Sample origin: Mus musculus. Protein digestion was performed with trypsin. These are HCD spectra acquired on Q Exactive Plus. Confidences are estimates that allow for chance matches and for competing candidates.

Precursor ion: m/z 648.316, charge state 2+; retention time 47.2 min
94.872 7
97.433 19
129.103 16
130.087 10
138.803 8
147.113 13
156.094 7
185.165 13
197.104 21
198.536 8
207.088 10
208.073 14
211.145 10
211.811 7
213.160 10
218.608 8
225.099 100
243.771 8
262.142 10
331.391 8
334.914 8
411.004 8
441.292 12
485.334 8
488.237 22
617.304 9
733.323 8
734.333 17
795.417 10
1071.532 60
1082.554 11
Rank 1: SHPIQSSAPEDK [90%]
Modified residues: none | Calculated mass: 1294.6153 Da | Explained intensity: 57% | Neutral mass: 1294.617 Da
Annotated peaks: b2 = 225.099, y10 = 1071.532, y4 = 488.237, a2 = 197.104, y1-H2O = 129.103, y1 = 147.113, y1-NH3 = 130.087, b2-H2O = 207.088, y2 = 262.142, internal PI = 211.145